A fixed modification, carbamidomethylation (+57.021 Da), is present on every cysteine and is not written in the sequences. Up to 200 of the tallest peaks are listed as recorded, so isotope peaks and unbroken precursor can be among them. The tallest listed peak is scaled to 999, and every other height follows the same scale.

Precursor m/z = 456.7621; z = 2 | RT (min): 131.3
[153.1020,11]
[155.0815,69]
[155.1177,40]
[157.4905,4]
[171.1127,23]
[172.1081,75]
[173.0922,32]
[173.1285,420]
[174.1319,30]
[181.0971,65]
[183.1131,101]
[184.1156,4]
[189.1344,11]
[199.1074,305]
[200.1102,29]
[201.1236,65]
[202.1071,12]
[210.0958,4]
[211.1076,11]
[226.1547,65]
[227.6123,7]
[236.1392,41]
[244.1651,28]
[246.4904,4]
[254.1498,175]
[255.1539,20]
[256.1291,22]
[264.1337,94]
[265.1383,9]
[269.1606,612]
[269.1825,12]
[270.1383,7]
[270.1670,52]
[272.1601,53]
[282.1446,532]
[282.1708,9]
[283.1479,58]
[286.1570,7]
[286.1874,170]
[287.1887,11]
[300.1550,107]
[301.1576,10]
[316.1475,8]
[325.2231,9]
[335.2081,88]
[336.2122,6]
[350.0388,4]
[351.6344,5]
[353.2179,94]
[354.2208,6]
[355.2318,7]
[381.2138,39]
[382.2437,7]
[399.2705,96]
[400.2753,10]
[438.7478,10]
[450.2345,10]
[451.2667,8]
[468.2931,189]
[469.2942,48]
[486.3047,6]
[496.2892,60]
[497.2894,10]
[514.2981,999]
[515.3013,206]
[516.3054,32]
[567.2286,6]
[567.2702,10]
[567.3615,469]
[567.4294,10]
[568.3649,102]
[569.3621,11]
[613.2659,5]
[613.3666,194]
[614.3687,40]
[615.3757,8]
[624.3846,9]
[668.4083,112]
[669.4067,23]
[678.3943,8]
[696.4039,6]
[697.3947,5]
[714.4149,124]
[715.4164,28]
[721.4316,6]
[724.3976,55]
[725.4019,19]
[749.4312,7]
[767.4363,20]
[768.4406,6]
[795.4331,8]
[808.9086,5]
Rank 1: GLEVDLPR(+14.02)
Confidence in the match: 0.55
Lower-ranked matches: GLEDVLPR(+14.02) (0.20); other (0.25)
Neutral mass: 911.510 Da
Identified fragments, taking the likeliest candidate: b(2)-18 = 153.1020, b(2) = 171.1127, y(1)-17 = 172.1081, y(1) = 189.1344, y(2)-17 = 269.1606, y(2)-17 iso1 = 270.1670, a(3) = 272.1601, b(3)-18 = 282.1446, b(3)-18 iso1 = 283.1479, y(2) = 286.1874, y(2) iso1 = 287.1887, b(3) = 300.1550, b(3) iso1 = 301.1576, b(4)-18 = 381.2138, y(3)-17 = 382.2437, y(3) = 399.2705, y(3) iso1 = 400.2753, y(4)-18 = 496.2892, y(4)-18 iso1 = 497.2894, y(4) = 514.2981, y(4) iso1 = 515.3013, y(4) iso2 = 516.3054, y(5) = 613.3666, y(5) iso1 = 614.3687, y(5) iso2 = 615.3757

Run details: The sample material stems from Mus musculus. Digestion enzyme: trypsin. Mass spectrometer Q Exactive, fragmentation HCD.